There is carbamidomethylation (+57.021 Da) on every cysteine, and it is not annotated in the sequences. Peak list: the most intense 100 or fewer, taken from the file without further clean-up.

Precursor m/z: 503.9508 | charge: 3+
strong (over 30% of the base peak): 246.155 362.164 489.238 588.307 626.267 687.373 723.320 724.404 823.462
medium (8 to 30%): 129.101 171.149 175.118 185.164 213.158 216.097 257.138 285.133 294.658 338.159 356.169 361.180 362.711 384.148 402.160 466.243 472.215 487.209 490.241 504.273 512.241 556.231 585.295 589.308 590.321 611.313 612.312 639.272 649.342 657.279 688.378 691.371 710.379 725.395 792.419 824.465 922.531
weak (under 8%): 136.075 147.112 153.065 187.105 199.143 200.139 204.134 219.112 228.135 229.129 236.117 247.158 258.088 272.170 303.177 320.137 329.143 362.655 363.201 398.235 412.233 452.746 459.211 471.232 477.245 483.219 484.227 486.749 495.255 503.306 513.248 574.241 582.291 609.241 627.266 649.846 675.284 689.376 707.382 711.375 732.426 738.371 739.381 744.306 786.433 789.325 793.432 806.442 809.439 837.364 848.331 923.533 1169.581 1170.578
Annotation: y5 = 588.307 | y2 = 246.155 | y4 = 489.238 | y6 = 687.373 | b8 = 823.462 | y5 iso1 = 589.308 | a2 = 185.164 | y3 = 361.180 | b8 iso1 = 824.465 | y1 = 175.118 | b9 = 922.531 | int(PNGD) = 384.148 | y12²⁺ = 649.342 | y6 iso1 = 688.378 | y4 iso1 = 490.241 | int(VV-CO) = 171.149 | y4-NH3 = 472.215 | b2 = 213.158 | y5²⁺ = 294.658 | y11²⁺ = 585.295 | b8-NH3 = 806.442 | int(PNGDV) = 483.219 | y11 = 1169.581 | y12²⁺ iso1 = 649.846 | int(VV) = 199.143 | y4-H2O²⁺ = 236.117 | y2 iso1 = 247.158 | y6 iso2 = 689.376 | b8²⁺ = 412.233 | y11 iso1 = 1170.578 | b9 iso1 = 923.533 | y4-H2O = 471.232 | y2-NH3 = 229.129 | int(PNGDV) iso1 = 484.227
Putative peptide: IVKPNGDVVVQDAR (99%)
PTMs: none
Formula: C65H112N20O21
Calculated mass: 1508.8311 Da
Precursor mass error: -0.3 ppm
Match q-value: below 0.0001
Neutral mass: 1508.831 Da
Residues whose order the peaks leave open: I1-V2, P4-V8

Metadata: Sample organism: Caenorhabditis elegans. The sample: material: embryos; treatment: heat stress (26 °C); extract: GFP-Trap immunoprecipitation. Protease: trypsin. Setup: Orbitrap Exploris 480, HCD.